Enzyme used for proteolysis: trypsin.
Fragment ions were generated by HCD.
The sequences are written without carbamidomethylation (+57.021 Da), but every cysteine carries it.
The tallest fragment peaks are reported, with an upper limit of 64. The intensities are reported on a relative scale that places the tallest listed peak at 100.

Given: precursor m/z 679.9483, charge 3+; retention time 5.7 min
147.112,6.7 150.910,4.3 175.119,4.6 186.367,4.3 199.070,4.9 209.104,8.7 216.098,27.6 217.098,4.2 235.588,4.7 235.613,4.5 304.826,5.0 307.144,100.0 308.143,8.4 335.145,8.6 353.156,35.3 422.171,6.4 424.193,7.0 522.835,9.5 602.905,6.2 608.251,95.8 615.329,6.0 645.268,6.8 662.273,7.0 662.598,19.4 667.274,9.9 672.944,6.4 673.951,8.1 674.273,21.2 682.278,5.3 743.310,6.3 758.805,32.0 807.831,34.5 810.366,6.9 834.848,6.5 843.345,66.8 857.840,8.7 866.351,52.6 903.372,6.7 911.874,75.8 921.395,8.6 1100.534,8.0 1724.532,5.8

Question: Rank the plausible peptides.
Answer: SQHAEEQSNNGRYDDCK (secure, 99%)

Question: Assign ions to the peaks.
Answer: 147.112 [y1] | 199.070 [b2-NH3] | 209.104 [int. HA] | 216.098 [b2] | 307.144 [y2] | 335.145 [b3-H2O] | 353.156 [b3] | 422.171 [y3] | 424.193 [b4] | 608.251 [y15+++] | 673.951 [parent-H2O+++] | 674.273 [parent-NH3+++] | 682.278 [b6] | 743.310 [y12++] | 807.831 [y13++] | 843.345 [y14++] | 857.840 [b15-NH3++] | 866.351 [b15++] | 911.874 [y15++]